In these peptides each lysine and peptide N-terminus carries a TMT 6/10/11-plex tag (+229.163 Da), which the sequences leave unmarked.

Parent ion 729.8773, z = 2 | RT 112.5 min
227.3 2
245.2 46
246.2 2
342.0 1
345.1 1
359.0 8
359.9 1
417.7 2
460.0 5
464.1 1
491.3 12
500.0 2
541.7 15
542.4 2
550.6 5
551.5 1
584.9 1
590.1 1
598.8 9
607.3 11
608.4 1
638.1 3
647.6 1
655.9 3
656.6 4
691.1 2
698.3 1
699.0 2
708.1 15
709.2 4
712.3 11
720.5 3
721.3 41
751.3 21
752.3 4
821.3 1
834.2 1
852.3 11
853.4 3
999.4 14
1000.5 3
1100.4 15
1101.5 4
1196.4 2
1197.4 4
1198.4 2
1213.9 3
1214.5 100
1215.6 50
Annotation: 245.2 [y2], 359.0 [y3], 460.0 [y4], 708.1 [y6], 491.3 [b3], 638.1 [b4], 751.3 [b5], 852.3 [b6], 999.4 [b7], 1100.4 [b8], 1214.5 [b9], 1197.4 [b9-NH3], 359.9 [y3 isotope], 709.2 [y6 isotope], 752.3 [b5 isotope], 853.4 [b6 isotope], 1000.5 [b7 isotope], 1101.5 [b8 isotope], 1198.4 [b9-NH3 isotope], 1215.6 [b9 isotope]
Top candidate: GFGFITFTNPE
P(correct): 0.99
Formula: C67[13C]4H100N13[15N]O19; Monoisotopic mass: 1457.7394 Da; Backbone bonds with an ion: 7 of 10; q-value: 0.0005; Protein match: RNA-binding protein 3 (RBM3, P98179); Taxon: Homo sapiens; Neutral mass: 1457.740 Da

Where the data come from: The sample is from Homo sapiens. Sample details: strain: WM3918; material: melanoma cells; genotype: CRKL overexpression; extract: anti-V5 immunoprecipitation; multiplexed groups: V5-tagged CRKL bait (6 replicates) and untagged CRKL control (5 replicates). Digested with trypsin. Data were collected with CID fragmentation on Orbitrap Fusion Lumos. Fragment masses are of low resolution, good to about 0.5 m/z.